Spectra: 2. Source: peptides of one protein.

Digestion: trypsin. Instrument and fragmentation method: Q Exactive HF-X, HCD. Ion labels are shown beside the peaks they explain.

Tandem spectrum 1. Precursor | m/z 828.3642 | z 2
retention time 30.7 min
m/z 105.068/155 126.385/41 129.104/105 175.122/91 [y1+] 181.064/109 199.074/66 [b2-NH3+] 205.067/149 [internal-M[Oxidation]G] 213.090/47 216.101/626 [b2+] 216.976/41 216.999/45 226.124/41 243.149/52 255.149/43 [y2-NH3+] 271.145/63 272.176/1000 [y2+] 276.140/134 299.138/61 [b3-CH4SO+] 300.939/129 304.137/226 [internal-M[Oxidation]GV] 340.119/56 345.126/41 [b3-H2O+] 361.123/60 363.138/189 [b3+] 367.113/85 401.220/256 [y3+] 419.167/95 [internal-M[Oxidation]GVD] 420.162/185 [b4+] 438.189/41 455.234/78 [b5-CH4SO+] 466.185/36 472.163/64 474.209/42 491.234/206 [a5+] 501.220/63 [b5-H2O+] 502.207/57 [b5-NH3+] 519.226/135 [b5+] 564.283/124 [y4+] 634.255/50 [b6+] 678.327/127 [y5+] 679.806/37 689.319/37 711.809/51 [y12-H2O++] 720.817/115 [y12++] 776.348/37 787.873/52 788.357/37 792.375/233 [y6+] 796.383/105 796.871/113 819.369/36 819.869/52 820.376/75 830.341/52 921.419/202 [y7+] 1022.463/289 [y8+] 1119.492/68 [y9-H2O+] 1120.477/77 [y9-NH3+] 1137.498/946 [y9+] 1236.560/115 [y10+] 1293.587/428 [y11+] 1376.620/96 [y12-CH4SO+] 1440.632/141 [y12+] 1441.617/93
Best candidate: SQM[Oxidation]GVDTENNYEPR
ID confidence: 99%

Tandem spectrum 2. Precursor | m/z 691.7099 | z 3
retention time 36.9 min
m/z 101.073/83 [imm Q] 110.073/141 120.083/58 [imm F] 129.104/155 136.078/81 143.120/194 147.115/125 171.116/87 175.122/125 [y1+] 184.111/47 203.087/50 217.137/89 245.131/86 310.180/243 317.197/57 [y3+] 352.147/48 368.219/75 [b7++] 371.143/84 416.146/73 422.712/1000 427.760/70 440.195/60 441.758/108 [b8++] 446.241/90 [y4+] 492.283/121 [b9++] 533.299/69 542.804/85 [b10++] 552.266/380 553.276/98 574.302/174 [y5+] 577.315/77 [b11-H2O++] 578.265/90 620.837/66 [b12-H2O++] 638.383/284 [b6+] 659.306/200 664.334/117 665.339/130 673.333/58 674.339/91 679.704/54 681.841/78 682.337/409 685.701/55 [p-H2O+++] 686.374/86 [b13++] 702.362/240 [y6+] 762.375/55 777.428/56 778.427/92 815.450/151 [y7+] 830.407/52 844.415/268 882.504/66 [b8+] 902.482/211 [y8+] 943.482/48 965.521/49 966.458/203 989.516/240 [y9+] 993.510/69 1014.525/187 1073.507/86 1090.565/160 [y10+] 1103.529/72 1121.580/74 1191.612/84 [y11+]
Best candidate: KRNPAAPFTTSSLQQEAAR
ID confidence: 99%

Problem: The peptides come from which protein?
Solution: DNA topoisomerase 1 (topA, A0A1D2KVS2, Brochothrix thermosphacta).

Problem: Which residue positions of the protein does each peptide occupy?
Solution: SQMGVDTENNYEPR (40-53), KRNPAAPFTTSSLQQEAAR (247-265).

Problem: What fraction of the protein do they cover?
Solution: covered=33; length=692 residues; coverage=5%